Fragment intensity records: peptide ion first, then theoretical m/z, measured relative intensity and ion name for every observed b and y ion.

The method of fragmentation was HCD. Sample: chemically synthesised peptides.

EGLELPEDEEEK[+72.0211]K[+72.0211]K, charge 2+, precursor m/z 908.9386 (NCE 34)
147.113 [6] (y1);
187.071 [22] (b2);
300.155 [27] (b3);
347.229 [10] (y2);
429.198 [22] (b4);
542.282 [3] (b5);
547.345 [18] (y3);
638.301 [14] (y9²⁺);
676.388 [9] (y4);
694.843 [5] (y10²⁺);
805.430 [6] (y5);
934.473 [10] (y6);
1049.500 [12] (y7);
1178.542 [10] (y8);
1275.595 [100] (y9);
1388.679 [10] (y10);
1517.722 [2] (y11)

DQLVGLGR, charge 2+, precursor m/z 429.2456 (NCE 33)
175.119 [15] (y1);
232.140 [9] (y2);
244.093 [100] (b2);
345.224 [6] (y3);
357.177 [13] (b3);
402.246 [94] (y4);
501.314 [90] (y5);
614.398 [83] (y6)

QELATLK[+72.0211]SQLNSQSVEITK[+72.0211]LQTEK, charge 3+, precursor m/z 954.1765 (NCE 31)
147.113 [75] (y1);
258.108 [55] (b2);
276.155 [27] (y2);
371.193 [36] (b3);
377.203 [54] (y3);
428.742 [10] (b7²⁺);
442.230 [15] (b4);
460.258 [8] (y7²⁺);
472.258 [9] (b8²⁺);
505.262 [21] (y4);
516.800 [7] (y8²⁺);
581.322 [9] (y9²⁺);
618.346 [39] (y5);
630.856 [18] (y10²⁺);
800.912 [20] (b14²⁺);
818.462 [51] (y6);
850.447 [7] (b15²⁺);
856.477 [45] (b7);
895.481 [19] (y15²⁺);
919.509 [68] (y7);
943.509 [5] (b8);
959.510 [6] (y16²⁺);
971.510 [14] (b17²⁺);
1032.594 [45] (y8);
1071.568 [30] (b9);
1161.636 [100] (y9);
1260.705 [38] (y10);
1298.695 [21] (b11);
1347.737 [14] (y11);
1357.708 [4] (b23²⁺);
1366.732 [8] (y23²⁺);
1385.727 [6] (b12)

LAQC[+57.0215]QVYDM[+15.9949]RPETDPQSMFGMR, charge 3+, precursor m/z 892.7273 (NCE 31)
175.119 [29] (y1);
185.128 [28] (b2);
313.187 [38] (b3);
363.181 [3] (y3);
473.218 [4] (b4);
477.220 [18] (y8²⁺);
534.734 [2] (y9²⁺);
585.258 [2] (y10²⁺);
601.276 [22] (b5);
641.290 [6] (y5);
689.816 [3] (b11²⁺);
698.305 [7] (y12²⁺);
700.345 [7] (b6);
728.322 [17] (y6);
776.356 [2] (y13²⁺);
804.861 [2] (b13²⁺);
849.873 [28] (y14²⁺);
856.380 [3] (y7);
907.387 [20] (y15²⁺);
953.433 [100] (y8);
974.930 [2] (b16²⁺);
988.919 [18] (y16²⁺);
1018.446 [3] (b17²⁺);
1038.453 [26] (y17²⁺);
1068.460 [3] (y9);
1102.482 [17] (y18²⁺);
1125.470 [3] (b9)

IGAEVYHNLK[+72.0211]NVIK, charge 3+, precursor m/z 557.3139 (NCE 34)
147.113 [38] (y1);
171.113 [40] (b2);
242.150 [8] (b3);
260.197 [33] (y2);
359.265 [10] (y3);
371.193 [3] (b4);
473.308 [17] (y4);
519.309 [40] (y8²⁺);
600.840 [25] (y9²⁺);
650.375 [18] (y10²⁺);
673.424 [19] (y5);
714.896 [11] (y11²⁺);
750.414 [17] (y12²⁺);
762.414 [1] (b13²⁺);
778.925 [100] (y13²⁺);
786.508 [17] (y6);
884.426 [16] (b8);
900.551 [53] (y7);
997.510 [1] (b9);
1037.610 [56] (y8);
1200.674 [39] (y9);
1299.742 [4] (y10);
1311.669 [1] (b11);
1410.738 [10] (b12);
1428.785 [1] (y11)

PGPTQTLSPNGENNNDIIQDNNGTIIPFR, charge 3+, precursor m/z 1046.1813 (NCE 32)
175.119 [15] (y1);
252.134 [1] (b3);
322.187 [7] (y2);
353.182 [6] (b4);
419.240 [100] (y3);
481.241 [9] (b5);
532.324 [20] (y4);
582.288 [2] (b6);
645.408 [2] (y5);
695.372 [21] (b7);
746.456 [3] (y6);
782.404 [31] (b8);
803.477 [10] (y7);
879.457 [1] (b9);
917.520 [1] (y8);
922.469 [1] (y16²⁺);
979.490 [1] (y17²⁺);
1129.543 [1] (y20²⁺);
1146.590 [3] (y10);
1179.564 [5] (b12);
1274.649 [4] (y11);
1328.652 [2] (y24²⁺);
1387.733 [6] (y12);
1392.681 [2] (y25²⁺);
1407.650 [3] (b14);
1749.804 [1] (b17);
1862.888 [3] (b18)

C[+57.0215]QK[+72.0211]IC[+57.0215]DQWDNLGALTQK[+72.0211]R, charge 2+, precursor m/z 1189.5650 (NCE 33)
175.119 [63] (y1);
375.235 [29] (y2);
503.294 [36] (y3);
604.341 [65] (y4);
717.425 [39] (y5);
788.462 [33] (y6);
845.484 [100] (y7);
958.568 [26] (y8);
1072.611 [56] (y9);
1187.638 [51] (y10);
1373.717 [42] (y11);
1501.776 [16] (y12);
1616.803 [14] (y13)

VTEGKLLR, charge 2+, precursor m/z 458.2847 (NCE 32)
175.119 [20] (y1);
201.123 [21] (b2);
288.203 [13] (y2);
330.166 [1] (b3);
358.227 [6] (y6²⁺);
371.229 [1] (b7²⁺);
387.187 [1] (b4);
401.287 [16] (y3);
515.282 [5] (b5);
628.366 [1] (b6);
715.446 [100] (y6);
741.451 [1] (b7)